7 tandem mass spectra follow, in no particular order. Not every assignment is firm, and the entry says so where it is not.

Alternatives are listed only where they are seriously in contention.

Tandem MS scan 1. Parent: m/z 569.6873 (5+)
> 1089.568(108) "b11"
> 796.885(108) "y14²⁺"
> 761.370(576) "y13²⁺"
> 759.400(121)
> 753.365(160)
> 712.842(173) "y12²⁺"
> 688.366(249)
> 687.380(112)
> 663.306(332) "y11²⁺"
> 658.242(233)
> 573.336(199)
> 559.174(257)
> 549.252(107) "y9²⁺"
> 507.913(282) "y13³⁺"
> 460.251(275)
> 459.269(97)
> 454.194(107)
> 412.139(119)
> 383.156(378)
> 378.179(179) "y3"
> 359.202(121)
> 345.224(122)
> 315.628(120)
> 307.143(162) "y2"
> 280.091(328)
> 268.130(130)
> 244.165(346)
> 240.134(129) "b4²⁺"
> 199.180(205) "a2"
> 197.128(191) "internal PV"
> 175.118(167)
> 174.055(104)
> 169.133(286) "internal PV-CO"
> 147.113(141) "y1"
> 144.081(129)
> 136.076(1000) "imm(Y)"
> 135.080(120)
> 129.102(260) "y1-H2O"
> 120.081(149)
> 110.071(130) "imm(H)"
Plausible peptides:
1) ILN(+0.98)HPGQISAGYAPVLDC(+57.02)HTAHIAC(+57.02)K (confidence 45%)
2) ILNHPGQISAGYAPVLDC(+57.02)HTAHIAC(+57.02)K isolated at M+1 (confidence 25%)
3) ILNHPGQ(+0.98)ISAGYAPVLDC(+57.02)HTAHIAC(+57.02)K (confidence 20%)
Taxon: Homo sapiens

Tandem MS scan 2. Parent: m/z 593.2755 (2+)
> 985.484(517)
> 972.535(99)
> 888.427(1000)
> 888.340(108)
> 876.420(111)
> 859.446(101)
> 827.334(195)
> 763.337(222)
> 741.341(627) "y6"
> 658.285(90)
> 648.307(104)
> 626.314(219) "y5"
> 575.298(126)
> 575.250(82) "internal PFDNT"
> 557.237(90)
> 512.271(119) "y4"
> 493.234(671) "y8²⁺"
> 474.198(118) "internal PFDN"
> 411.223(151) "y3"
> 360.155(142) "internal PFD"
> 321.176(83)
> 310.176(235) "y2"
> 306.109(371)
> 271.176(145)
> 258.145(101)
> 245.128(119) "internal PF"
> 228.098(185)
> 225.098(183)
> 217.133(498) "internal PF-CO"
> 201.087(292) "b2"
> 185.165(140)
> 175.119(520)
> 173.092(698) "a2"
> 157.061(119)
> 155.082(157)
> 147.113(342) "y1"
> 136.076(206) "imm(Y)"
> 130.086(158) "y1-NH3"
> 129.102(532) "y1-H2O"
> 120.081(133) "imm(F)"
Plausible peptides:
1) AEPFDNTTYK (confidence 99%)
Calculated mass: 1184.5350 Da
Mass error: +1.2 ppm
Taxon: Homo sapiens

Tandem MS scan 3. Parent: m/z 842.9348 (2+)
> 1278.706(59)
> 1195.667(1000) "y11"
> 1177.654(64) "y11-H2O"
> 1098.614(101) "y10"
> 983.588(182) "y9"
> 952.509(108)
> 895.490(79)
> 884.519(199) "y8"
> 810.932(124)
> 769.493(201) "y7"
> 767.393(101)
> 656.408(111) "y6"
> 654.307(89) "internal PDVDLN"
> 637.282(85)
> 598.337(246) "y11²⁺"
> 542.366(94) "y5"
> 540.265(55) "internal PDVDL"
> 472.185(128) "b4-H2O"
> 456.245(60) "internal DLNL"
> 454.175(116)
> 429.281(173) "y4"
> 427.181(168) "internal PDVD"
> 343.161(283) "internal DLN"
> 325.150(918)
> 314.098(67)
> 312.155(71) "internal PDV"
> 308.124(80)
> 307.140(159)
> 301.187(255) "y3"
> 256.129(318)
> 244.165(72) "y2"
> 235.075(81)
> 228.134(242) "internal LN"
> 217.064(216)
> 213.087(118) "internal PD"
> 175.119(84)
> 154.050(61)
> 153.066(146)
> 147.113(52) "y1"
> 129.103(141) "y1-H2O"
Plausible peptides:
1) (+43.01)-N(+0.98)ISMPDVDLNLKGPK (confidence 99%)
Calculated mass: 1683.8502 Da
Mass error: +2.9 ppm
Taxon: Homo sapiens

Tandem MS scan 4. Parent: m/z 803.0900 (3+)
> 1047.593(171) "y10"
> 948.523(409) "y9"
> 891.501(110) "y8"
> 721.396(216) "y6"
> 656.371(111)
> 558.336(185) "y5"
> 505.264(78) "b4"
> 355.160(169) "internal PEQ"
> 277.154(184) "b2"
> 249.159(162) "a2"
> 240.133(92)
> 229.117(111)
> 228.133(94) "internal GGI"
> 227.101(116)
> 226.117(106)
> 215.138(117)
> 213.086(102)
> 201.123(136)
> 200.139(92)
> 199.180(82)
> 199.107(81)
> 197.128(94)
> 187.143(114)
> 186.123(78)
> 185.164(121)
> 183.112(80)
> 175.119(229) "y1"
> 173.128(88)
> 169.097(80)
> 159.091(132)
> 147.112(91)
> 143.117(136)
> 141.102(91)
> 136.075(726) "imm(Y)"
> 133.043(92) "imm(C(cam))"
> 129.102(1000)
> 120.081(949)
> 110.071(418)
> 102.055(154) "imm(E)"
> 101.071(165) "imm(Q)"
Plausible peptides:
1) YLVEIQC(+57.02)PEQVVGGIYGVLNR isolated at M+1 (confidence 90%)
Calculated mass: 2405.2413 Da
Taxon: Homo sapiens

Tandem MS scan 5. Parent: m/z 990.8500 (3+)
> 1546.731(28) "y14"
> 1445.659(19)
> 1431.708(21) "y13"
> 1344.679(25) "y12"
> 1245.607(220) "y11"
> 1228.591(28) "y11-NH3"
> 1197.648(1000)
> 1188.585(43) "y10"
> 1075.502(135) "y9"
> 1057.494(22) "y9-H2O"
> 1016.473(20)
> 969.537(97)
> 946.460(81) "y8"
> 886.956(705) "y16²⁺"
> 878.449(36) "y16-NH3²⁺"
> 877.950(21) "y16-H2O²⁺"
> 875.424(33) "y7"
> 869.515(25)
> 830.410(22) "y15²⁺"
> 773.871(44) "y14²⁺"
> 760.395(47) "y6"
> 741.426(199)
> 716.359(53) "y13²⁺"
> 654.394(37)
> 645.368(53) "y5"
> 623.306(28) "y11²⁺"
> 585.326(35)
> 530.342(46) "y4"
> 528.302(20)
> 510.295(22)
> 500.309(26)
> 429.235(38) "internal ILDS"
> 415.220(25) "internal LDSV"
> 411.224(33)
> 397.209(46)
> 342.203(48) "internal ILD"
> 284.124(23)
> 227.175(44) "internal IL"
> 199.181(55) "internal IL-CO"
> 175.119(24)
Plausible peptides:
1) (+42.01)-NSSPSAKDIKKILDSVGIEADDDRLNK (confidence 99%)
Calculated mass: 2969.5306 Da
Mass error: -0.8 ppm
Taxon: Homo sapiens

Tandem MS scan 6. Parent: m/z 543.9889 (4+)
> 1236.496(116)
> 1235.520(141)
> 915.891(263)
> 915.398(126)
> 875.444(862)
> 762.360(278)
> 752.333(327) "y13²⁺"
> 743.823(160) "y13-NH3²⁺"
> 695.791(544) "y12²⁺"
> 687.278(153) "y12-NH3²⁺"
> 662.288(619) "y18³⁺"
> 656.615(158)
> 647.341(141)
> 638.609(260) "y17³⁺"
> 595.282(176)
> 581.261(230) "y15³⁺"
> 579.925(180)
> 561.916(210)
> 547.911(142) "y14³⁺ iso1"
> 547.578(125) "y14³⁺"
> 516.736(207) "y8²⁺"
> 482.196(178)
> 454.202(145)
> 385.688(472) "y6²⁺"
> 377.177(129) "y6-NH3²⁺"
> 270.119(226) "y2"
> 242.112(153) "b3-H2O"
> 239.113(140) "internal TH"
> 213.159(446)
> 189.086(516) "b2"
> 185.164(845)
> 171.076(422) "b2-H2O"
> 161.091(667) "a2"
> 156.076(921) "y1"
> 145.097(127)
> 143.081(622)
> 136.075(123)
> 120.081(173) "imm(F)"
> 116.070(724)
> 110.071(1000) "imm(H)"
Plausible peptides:
1) STAGDTHLGGEDFDNRMVNH (confidence 99%)
Calculated mass: 2171.9290 Da
Mass error: -1.2 ppm
Taxon: Homo sapiens

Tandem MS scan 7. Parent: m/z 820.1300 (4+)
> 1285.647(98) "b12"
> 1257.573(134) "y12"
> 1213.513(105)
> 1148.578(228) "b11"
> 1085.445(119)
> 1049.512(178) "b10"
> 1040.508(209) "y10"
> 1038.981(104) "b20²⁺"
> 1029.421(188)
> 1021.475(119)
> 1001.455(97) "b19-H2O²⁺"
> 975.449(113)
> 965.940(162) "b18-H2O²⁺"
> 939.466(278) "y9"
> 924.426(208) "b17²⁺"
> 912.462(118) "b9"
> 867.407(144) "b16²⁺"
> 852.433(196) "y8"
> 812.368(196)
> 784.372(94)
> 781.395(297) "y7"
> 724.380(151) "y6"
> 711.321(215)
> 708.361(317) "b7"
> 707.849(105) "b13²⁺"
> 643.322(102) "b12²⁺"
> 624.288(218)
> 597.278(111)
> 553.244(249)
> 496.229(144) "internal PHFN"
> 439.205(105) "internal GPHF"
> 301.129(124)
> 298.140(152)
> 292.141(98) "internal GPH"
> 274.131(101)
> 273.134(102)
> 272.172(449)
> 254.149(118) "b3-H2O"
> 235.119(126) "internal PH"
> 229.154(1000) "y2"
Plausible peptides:
1) GLTEGLHGFHVHEFGDNTAGC(+57.02)TSAGPHFNPL isolated at M+1 (confidence 90%)
Calculated mass: 3275.4843 Da
Taxon: Homo sapiens

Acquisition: Organism: Homo sapiens. MS2 fragmentation method: HCD.